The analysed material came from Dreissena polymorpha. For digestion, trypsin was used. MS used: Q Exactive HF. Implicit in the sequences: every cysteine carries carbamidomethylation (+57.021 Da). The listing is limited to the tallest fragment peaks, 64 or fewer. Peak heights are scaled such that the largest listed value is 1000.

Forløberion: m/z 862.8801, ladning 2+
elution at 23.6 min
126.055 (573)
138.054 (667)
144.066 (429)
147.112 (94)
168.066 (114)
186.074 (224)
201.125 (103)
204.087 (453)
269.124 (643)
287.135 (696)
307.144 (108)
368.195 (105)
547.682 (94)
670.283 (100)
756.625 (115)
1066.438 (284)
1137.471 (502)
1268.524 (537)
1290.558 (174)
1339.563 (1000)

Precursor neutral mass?
From (m/z − 1.00728) × 2 we get 1723.746 Da.

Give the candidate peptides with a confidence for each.
#1 ANTVAMACERGEQCK | 0.99

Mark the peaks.
147.112 -> y1 | 201.125 -> internal TV | 269.124 -> b3-18 | 287.135 -> b3 | 307.144 -> y2 | 368.195 -> b4-18 | 670.283 -> y11^2 | 1066.438 -> y8 | 1137.471 -> y9 | 1268.524 -> y10 | 1290.558 -> b12 | 1339.563 -> y11

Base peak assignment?
The identity of the m/z 1339.563 peak is y11: the last 11 residues (AMACERGEQCK), charge 1+.

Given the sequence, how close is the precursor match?
Calculated m/z 862.8793 implies an error of +0.9 ppm.

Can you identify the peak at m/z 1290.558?
The peak at m/z 1290.558 comes from b12, that is, the first 12 residues (ANTVAMACERGE), charge 1+.